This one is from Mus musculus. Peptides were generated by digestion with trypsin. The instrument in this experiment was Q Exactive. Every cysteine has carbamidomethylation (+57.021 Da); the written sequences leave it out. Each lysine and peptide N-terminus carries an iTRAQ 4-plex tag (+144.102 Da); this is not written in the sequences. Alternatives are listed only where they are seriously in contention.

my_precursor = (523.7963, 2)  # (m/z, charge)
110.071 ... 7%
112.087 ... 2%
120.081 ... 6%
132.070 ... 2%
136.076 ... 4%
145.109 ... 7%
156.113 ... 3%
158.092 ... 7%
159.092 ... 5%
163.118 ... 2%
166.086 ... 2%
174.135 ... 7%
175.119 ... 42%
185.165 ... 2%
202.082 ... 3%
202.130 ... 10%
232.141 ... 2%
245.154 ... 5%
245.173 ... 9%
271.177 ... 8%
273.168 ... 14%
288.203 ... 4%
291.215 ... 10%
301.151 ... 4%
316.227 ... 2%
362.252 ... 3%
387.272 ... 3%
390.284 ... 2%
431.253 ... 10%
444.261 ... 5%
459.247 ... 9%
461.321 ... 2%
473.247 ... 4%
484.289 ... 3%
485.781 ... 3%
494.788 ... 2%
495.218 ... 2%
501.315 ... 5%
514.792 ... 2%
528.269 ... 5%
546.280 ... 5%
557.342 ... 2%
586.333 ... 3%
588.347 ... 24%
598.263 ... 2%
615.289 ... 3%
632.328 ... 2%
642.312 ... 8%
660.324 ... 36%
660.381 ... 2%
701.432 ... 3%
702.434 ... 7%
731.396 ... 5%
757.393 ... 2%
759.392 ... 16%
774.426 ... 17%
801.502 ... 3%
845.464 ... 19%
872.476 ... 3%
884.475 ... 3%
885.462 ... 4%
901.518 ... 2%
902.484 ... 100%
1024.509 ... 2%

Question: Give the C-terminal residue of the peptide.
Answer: R, arginine.

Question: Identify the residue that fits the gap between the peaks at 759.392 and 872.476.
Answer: The spacing comes out at 113.084. That corresponds to leucine or isoleucine (L/I), residue mass 113.084.

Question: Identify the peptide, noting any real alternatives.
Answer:
* GAWSNVLR, probability 0.99

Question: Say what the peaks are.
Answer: 175.119 -> y1 +R; 288.203 -> y2 +L; 387.272 -> y3 +V; 501.315 -> y4 +N; 588.347 -> y5 +S; 774.426 -> y6 +W; 845.464 -> y7 +A; 202.130 -> b1 +G; 273.168 -> b2 +A; 459.247 -> b3 +W; 546.280 -> b4 +S; 660.324 -> b5 +N; 759.392 -> b6 +V; 872.476 -> b7 +L; 158.092 -> y1-NH3; 271.177 -> y2-NH3; 484.289 -> y4-NH3; 757.393 -> y6-NH3; 528.269 -> b4-H2O; 642.312 -> b5-H2O; 174.135 -> a1; 245.173 -> a2; 431.253 -> a3; 632.328 -> a5; 731.396 -> a6; 514.792 -> prec-H2O(2+); 202.082 -> internal SN; 301.151 -> internal SNV; 112.087 -> imm. R-NH3; 159.092 -> imm. W; 145.109 -> cleaved tag

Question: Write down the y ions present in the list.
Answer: y1, y2, y3, y4, y5, y6 and y7.

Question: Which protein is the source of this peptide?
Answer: ADP/ATP translocase 1 (Slc25a4, P48962), residues 273 to 280 (shared; other genes: 1).

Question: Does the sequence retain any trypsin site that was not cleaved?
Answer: There are none.

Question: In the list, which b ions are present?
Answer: b1, b2, b3, b4, b5, b6 and b7.